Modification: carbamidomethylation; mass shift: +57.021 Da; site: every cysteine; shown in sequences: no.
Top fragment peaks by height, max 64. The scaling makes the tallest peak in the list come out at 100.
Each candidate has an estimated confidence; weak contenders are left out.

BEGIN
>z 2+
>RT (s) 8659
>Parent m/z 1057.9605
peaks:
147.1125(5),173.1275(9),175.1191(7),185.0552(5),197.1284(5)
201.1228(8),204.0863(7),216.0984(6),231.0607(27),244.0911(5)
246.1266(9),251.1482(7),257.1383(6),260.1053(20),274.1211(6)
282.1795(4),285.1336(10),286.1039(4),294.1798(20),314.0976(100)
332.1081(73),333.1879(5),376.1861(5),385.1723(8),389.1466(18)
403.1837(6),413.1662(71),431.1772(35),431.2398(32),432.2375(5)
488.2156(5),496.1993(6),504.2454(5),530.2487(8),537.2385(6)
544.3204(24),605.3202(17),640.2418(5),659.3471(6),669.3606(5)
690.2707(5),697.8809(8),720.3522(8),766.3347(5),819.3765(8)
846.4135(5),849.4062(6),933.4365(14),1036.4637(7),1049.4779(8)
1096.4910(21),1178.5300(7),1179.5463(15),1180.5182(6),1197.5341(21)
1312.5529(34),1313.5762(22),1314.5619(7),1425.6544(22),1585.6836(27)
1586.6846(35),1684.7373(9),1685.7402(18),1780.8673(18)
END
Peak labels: 147.1125 (y1); 173.1275 (int(TV-28)); 201.1228 (int(TV)); 231.0607 (b2); 246.1266 (int(CL-28)); 251.1482 (int(LH)); 257.1383 (int(HF-28)); 260.1053 (int(VC)); 274.1211 (int(CL)); 285.1336 (int(HF)); 294.1798 (y2); 314.0976 (b3-18); 332.1081 (b3); 389.1466 (int(CLD)); 403.1837 (a4); 413.1662 (b4-18); 431.1772 (b4); 431.2398 (y3); 488.2156 (int(VCLD)); 530.2487 (b5); 544.3204 (y4); 659.3471 (y5); 690.2707 (b6); 819.3765 (y6); 933.4365 (y7); 1096.4910 (y8); 1179.5463 (y9-18); 1180.5182 (y9-17); 1197.5341 (y9); 1312.5529 (y10); 1425.6544 (y11); 1585.6836 (y12); 1586.6846 (y12 isotope); 1684.7373 (y13)
Putative IDs: {"DDTVVCLDTYNCDLHFK": "almost certain"}
Modifications: only the fixed ones
Monoisotopic mass: 2113.9085 Da
Precursor error: -1.0 ppm
Intensity explained: 76%
Bonds covered: 15 of 16
Species: Homo sapiens
Precursor neutral mass: 2113.906 Da

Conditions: The sample was taken from Homo sapiens. Recorded for this sample: material: colon mucosa biopsy (sigmoid); clinical group: ulcerative colitis (non-inflamed tissue); method: nanoLC C18, Q Exactive Plus, positive DDA, label-free. MS/MS fragmentation: HCD.